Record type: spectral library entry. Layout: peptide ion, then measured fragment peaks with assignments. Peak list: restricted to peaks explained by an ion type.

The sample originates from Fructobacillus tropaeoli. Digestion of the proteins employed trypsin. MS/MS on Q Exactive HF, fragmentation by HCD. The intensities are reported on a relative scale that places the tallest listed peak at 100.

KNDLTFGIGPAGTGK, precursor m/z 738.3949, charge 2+
70.0658 ... 31 immonium P
74.0606 ... 5 immonium T
84.0814 ... 100 immonium K-NH3
86.0970 ... 43 immonium L/I
87.0557 ... 3 immonium N
101.1078 ... 13 a1
120.0809 ... 5 immonium F
129.1024 ... 73 y1-H2O
130.0860 ... 7 y1-NH3
147.1130 ... 14 y1
186.1226 ... 9 y2-H2O
204.1343 ... 19 y2
216.0973 ... 6 internal-GTG
226.1184 ... 9 b2-NH3
243.1449 ... 8 b2
283.1408 ... 2 internal-GPAG
305.1801 ... 8 y3
340.1602 ... 4 b3-H2O
341.1440 ... 8 b3-NH3
343.1606 ... 5 internal-NDL
344.1944 ... 3 y4-H2O
358.1723 ... 11 b3
362.2026 ... 14 y4
384.1866 ... 3 internal-PAGTG
433.2363 ... 3 y5
443.2594 ... 3 a4
454.2309 ... 4 b4-NH3
471.2539 ... 5 b4
530.2977 ... 12 y6
554.2977 ... 2 b5-H2O
569.3038 ... 5 y7-H2O
572.2983 ... 3 b5
587.3132 ... 30 y7
757.4187 ... 7 y9
904.4964 ... 3 y10
Est. probability: 0.99

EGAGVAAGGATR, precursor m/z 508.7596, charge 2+
72.0816 ... 44 immonium V
84.0453 ... 5 immonium E-H2O
101.0718 ... 2 internal-GA-CO
102.0555 ... 9 a1
115.0863 ... 2 internal-AA-CO
129.0664 ... 2 internal-GA
129.1025 ... 16 internal-GV-CO
143.0823 ... 2 internal-AA
157.0975 ... 6 internal-GV
158.0931 ... 1 y1-NH3
159.0767 ... 2 a2
169.0614 ... 11 b2-H2O
175.1197 ... 12 y1
186.0876 ... 6 internal-GAG
187.0716 ... 19 b2
228.1348 ... 5 internal-AGV
230.1131 ... 2 a3
240.0979 ... 18 b3-H2O
257.1263 ... 3 internal-AAGG
258.1092 ... 6 b3
259.1399 ... 5 y2-NH3
276.1679 ... 2 y2
285.1561 ... 5 internal-GAGV
287.1357 ... 3 a4
297.1193 ... 36 b4-H2O
315.1292 ... 10 b4
330.1783 ... 2 y3-NH3
386.2066 ... 11 a5
387.1993 ... 2 y4-NH3
396.1888 ... 19 b5-H2O
404.2238 ... 7 y4
414.1960 ... 3 b5
444.2231 ... 3 y5-NH3
461.2470 ... 46 y5
467.2264 ... 6 b6-H2O
532.2849 ... 49 y6
586.2999 ... 3 y7-NH3
603.3219 ... 100 y7
702.3897 ... 8 y8
759.4081 ... 10 y9
Est. probability: 0.99

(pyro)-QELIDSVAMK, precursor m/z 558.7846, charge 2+
72.0814 ... 4 immonium V
84.0450 ... 3 a1
84.0813 ... 2 immonium K-NH3
86.0969 ... 100 immonium L/I
101.0714 ... 1 immonium Q
104.0532 ... 1 immonium M
129.1023 ... 3 y1-H2O
130.0863 ... 3 y1-NH3
147.1127 ... 9 y1
199.1805 ... 7 internal-LI-CO
213.0874 ... 1 a2
227.1746 ... 2 internal-LI
241.0822 ... 2 b2
258.1451 ... 2 internal-SVA
278.1531 ... 7 y2
284.1232 ... 3 internal-DSV-H2O
302.1345 ... 4 internal-DSV
326.1708 ... 4 a3
349.1894 ... 8 y3
354.1658 ... 7 b3
373.1718 ... 6 internal-DSVA
439.2558 ... 3 a4
448.2585 ... 2 y4
467.2495 ... 1 b4
535.2889 ... 6 y5
650.3171 ... 16 y6
763.4009 ... 3 y7
Est. probability: 0.99

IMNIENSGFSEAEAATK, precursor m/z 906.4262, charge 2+
84.0811 ... 8 immonium K-NH3
86.0969 ... 100 immonium L/I
87.0557 ... 29 immonium N
102.0552 ... 5 immonium E
104.0532 ... 12 immonium M
120.0804 ... 6 immonium F
129.1019 ... 9 y1-H2O
130.0860 ... 6 y1-NH3
147.1125 ... 16 y1
173.0922 ... 6 internal-AT
200.1391 ... 58 internal-NI-CO
217.1366 ... 55 a2
228.1344 ... 27 internal-NI
230.1499 ... 5 y2-H2O
243.1347 ... 4 internal-IE
245.1314 ... 50 b2
246.0907 ... 32 internal-MN
248.1600 ... 18 y2
319.1966 ... 16 y3
357.1756 ... 15 internal-NIE
359.1741 ... 99 b3
390.2336 ... 23 y4
444.2641 ... 12 a4
472.2598 ... 6 b4
488.2160 ... 7 internal-MNIE
590.3129 ... 8 y6
Est. probability: 0.99

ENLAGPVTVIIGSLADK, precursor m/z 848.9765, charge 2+
70.0658 ... 29 immonium P
72.0814 ... 38 immonium V
74.0605 ... 4 immonium T
84.0448 ... 10 immonium E-H2O
84.0811 ... 7 immonium K-NH3
86.0969 ... 100 immonium L/I
87.0557 ... 3 immonium N
102.0549 ... 9 a1
129.1022 ... 19 y1-H2O
130.0861 ... 3 y1-NH3
147.1120 ... 3 y1
157.1335 ... 5 internal-LA-CO
169.1333 ... 9 internal-PV-CO
185.1281 ... 4 internal-LA
197.1279 ... 5 internal-PV
200.1389 ... 8 internal-NL-CO
201.1222 ... 4 internal-VT
216.0973 ... 4 a2
226.0821 ... 16 b2-H2O
227.0650 ... 4 b2-NH3
227.1758 ... 3 internal-II
228.1338 ... 8 internal-NL
242.1503 ... 4 internal-LAG
244.0927 ... 57 b2
254.1486 ... 3 internal-GPV
262.1383 ... 8 y2
329.1806 ... 4 a3
333.1742 ... 6 y3
339.1659 ... 21 b3-H2O
357.1761 ... 25 b3
410.2036 ... 8 b4-H2O
446.2605 ... 5 y4
468.2096 ... 5 b5-NH3
590.3127 ... 11 y6
703.3938 ... 4 y7
Est. probability: 0.99